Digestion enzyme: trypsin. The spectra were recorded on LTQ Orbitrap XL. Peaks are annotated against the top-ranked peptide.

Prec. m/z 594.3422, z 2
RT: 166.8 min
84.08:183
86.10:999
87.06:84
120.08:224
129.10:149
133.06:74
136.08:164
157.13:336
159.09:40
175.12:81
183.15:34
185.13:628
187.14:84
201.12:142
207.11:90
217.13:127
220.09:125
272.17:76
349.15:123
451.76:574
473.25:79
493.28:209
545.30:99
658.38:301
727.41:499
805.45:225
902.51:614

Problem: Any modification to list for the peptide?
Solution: Nope.

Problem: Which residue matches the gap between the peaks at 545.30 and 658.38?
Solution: Between the peaks lies a gap of 113.08, matching leucine or isoleucine (L/I), for which the residue mass is 113.08.

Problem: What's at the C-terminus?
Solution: That is arginine (R).

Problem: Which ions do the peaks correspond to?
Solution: 175.12 [y1] | 545.30 [y4] | 658.38 [y5] | 805.45 [y6] | 902.51 [y7] | 451.76 [y7^2] | 185.13 [b2] | 493.28 [y8-H2O^2] | 157.13 [a2] | 86.10 [immonium L/I] | 120.08 [immonium F]

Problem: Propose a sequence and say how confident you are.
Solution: IATPFLEQLR
P(correct): 0.99

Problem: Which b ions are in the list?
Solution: b2.

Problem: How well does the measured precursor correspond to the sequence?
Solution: With a calculated m/z of 594.3428, the error comes to -1.0 ppm.

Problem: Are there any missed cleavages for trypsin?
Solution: No missed cleavages.

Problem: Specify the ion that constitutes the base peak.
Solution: The signal at m/z 86.10 is annotated immonium L/I: the immonium ion of leucine or isoleucine.